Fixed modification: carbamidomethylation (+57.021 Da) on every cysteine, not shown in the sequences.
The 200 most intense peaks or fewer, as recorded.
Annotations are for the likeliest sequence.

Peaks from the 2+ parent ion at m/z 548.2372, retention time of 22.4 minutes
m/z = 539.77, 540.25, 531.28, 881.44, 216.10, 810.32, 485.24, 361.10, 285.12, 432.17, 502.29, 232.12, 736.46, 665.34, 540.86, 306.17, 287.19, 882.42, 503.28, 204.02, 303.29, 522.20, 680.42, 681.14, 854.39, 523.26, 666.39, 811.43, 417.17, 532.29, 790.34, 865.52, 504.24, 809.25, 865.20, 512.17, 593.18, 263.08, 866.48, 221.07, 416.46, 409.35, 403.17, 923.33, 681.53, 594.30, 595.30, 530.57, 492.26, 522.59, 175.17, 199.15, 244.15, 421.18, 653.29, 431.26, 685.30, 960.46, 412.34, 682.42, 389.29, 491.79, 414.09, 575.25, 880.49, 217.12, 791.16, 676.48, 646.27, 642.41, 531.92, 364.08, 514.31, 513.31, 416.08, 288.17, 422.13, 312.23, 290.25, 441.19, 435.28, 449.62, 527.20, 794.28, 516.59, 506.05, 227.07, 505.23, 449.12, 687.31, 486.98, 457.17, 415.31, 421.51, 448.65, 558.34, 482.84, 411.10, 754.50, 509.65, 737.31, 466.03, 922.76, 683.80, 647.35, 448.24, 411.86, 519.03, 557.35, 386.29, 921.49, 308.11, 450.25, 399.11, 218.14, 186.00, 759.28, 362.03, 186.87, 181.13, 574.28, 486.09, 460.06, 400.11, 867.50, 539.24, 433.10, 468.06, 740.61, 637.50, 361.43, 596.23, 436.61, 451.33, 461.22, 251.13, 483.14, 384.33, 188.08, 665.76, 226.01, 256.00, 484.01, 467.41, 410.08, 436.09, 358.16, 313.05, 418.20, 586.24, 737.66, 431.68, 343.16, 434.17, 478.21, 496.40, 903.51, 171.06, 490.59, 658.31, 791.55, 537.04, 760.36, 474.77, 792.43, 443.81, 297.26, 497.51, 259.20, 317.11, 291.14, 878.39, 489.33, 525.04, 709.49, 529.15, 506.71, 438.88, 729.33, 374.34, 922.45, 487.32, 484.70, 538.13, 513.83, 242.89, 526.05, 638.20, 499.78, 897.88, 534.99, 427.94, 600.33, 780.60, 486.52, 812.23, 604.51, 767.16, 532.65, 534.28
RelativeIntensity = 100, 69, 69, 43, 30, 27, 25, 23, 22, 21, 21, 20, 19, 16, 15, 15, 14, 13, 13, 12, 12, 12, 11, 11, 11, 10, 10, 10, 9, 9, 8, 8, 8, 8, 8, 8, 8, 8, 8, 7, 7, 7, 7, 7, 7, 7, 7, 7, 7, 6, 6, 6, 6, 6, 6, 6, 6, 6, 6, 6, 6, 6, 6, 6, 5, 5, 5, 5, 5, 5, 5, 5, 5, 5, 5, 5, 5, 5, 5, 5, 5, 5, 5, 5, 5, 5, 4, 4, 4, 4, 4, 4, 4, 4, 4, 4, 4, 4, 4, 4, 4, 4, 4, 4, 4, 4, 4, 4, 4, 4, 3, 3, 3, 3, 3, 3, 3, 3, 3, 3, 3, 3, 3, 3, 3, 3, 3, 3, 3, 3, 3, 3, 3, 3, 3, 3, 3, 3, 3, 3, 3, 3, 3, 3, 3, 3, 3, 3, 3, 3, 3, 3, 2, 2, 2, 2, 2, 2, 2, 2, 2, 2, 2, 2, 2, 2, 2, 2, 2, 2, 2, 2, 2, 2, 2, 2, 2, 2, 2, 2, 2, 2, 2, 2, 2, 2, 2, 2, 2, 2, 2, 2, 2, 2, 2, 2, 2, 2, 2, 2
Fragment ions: y1 +R at 175.17, y2 +M at 306.17, y3 +D at 421.18, y4 +T at 522.20, y6 +SA at 680.42, b2 +NT at 216.10, b3 +A at 287.19, b5 +ES at 503.28, b6 +A at 574.28, b8 +TD at 790.34, b9 +M at 921.49, b5-H2O at 485.24, a3 at 259.20, b5-H2O M+1 at 486.09, b8 M+1 at 791.16, b9 M+1 at 922.45
Leading candidate: NTAESATDMR (0.99)
Mods: none
Elemental formula: C41H70N14O19S
Theoretical neutral mass: 1094.4662 Da
Precursor mass error: -5.8 ppm
Intensity explained: 12%
Bond coverage: 8 of 9
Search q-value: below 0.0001
Source protein: rRNA-processing protein EBP2 (AB1Y20_007937, A0AB34ISA6)
Protein positions: 217-226
Species: Prymnesium parvum
Measured neutral mass: 1094.460 Da

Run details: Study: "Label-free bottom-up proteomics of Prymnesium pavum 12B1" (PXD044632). Species: Prymnesium parvum. Sample details: strain: 12B1; material: lyophilized cell pellet; extract: tryptic peptides (urea/SDS lysate). Proteins were subjected to digestion with trypsin. MS instrument: Orbitrap Fusion | fragmentation: CID. Fragments were measured at unit resolution, so match them within 0.5 m/z.